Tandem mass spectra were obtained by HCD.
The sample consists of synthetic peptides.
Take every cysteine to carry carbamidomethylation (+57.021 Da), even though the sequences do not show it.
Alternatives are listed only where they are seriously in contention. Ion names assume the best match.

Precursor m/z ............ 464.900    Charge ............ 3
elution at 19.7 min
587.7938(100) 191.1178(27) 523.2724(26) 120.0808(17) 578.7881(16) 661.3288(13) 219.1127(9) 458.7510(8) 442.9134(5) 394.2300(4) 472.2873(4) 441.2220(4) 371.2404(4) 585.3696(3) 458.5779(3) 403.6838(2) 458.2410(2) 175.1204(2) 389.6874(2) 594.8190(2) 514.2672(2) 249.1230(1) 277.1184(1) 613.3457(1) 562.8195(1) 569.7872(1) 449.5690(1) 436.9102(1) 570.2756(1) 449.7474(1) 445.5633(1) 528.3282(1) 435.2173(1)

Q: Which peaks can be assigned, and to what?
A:
  120.0808 Imm-F
  175.1204 y1
  191.1178 a2
  219.1127 b2
  249.1230 internal FE-CO
  277.1184 internal FE
  371.2404 internal TIR
  394.2300 y6++
  441.2220 y10+++
  449.7474 y7-H2O++
  458.7510 y7++
  514.2672 y8-H2O++
  523.2724 y8++
  528.3282 y4-NH3
  578.7881 y9-H2O++
  587.7938 y9++
  661.3288 y10++

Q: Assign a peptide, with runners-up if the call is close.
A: AFEEENQTIRR
Estimated confidence: 99%
Alternative assignments: none found